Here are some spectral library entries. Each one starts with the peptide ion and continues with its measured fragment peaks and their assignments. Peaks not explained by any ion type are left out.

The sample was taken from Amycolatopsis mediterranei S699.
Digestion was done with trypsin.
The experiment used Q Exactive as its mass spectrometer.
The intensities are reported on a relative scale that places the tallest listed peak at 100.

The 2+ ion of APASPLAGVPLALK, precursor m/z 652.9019
129.102	15	y1-18
141.102	35	a2
147.112	15	y1
169.097	54	b2
183.149	14	internal-PL-28
211.143	6	internal-PL
222.123	12	b3-18
238.117	6	internal-PAS-18
240.135	27	b3
256.129	33	internal-PAS
260.196	6	y2
282.180	15	internal-PLA
299.171	13	a4
309.156	23	b4-18
327.164	31	b4
331.231	6	y3
438.270	7	internal-PLAGV
489.820	23	y10^2
533.333	5	y11^2
541.369	66	y5
617.385	6	y13^2
640.441	5	y6
697.458	26	y7
764.428	6	b9
768.498	32	y8
881.578	13	y9
978.633	100	y10
1065.655	20	y11
1136.707	21	y12
Match confidence: 0.99

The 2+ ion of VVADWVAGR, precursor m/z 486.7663
72.081	100	immonium V
159.091	4	immonium W
171.149	100	a2
175.118	19	y1
199.144	40	b2
286.152	4	y3-17
303.176	6	y3
373.148	4	internal-ADW
385.208	4	b4
402.244	23	y4
588.321	41	y5
703.350	20	y6
774.388	95	y7
873.446	5	y8
Match confidence: 0.99

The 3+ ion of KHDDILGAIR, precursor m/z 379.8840
84.081	6	immonium K-17
86.097	96	immonium L/I
101.071	3	internal-GA-28
110.071	4	immonium H
129.066	1	internal-GA
143.117	2	internal-LG-28
158.092	3	y1-17
171.112	2	internal-LG
175.119	18	y1
240.097	2	b4-17^2
242.150	3	internal-LGA
248.611	9	b4^2
253.093	2	internal-HD
265.177	1	y5^2
266.159	6	b2
271.176	7	y2-17
288.202	9	y2
305.152	3	b5^2
359.239	8	y3
363.176	1	b3-18
368.120	9	internal-HDD
399.238	4	y4-17
416.260	100	y4
478.202	4	b4-18
479.190	4	b4-17
481.203	5	internal-HDDI
496.214	19	b4
529.344	22	y5
581.304	5	a5
591.285	4	b5-18
609.297	24	b5
Match confidence: 0.99

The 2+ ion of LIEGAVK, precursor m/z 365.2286
72.081	10	immonium V
84.081	4	immonium K-17
86.097	100	immonium L/I
129.102	8	y1-18
130.086	4	y1-17
143.117	2	internal-AV-28
147.112	10	y1
171.112	1	internal-AV
187.071	1	internal-EG
199.180	33	a2
227.175	4	b2
240.097	1	internal-EGA-18
246.180	6	y2
258.108	9	internal-EGA
300.157	1	internal-IEG
317.220	1	y3
357.174	2	internal-EGAV
371.192	1	internal-IEGA
374.239	6	y4
485.271	3	y5-18
503.281	12	y5
616.364	2	y6
Match confidence: 0.99

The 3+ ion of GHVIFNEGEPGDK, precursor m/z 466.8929
102.055	33	immonium E
110.071	6	immonium H
120.081	69	immonium F
129.102	31	y1-18
147.112	13	y1
167.093	6	a2
195.088	24	b2
208.610	15	y4^2
262.142	5	y2
270.110	17	internal-PGD
294.155	41	b3
319.162	19	y3
375.199	7	internal-IFN
389.227	4	b4-18
407.237	26	b4
416.214	100	y4
527.246	8	y5-18
554.309	7	b5
602.275	20	y6
668.348	8	b6
837.388	7	b8-17
Match confidence: 0.99